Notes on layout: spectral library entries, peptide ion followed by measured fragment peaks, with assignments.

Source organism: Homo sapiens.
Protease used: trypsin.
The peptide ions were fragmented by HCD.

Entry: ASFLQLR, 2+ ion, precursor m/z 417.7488
113.071|4
115.535|1
116.071|2
120.081|91 [imm F]
129.103|2
131.082|16 [a2]
131.119|1
135.598|1
141.066|2 [b2-H2O]
158.093|6 [y1-NH3]
159.077|15 [b2]
175.120|20 [y1]
207.113|21 [int SF-CO]
233.166|23 [int FL-CO]
235.108|10 [int SF]
242.150|7 [int LQ]
261.161|4 [int FL]
265.176|2 [y4++]
271.177|3 [y2-NH3]
284.009|2
288.135|17 [b3-H2O]
288.203|20 [y2]
318.000|3
338.710|2 [y5++]
346.975|3
350.520|1
398.253|3 [y3-H2O]
399.236|8 [y3-NH3]
512.320|3 [y4-NH3]
529.347|100 [y4]
676.416|76 [y5]
745.437|7 [y6-H2O]
763.447|22 [y6]
773.441|2
Probability: 99%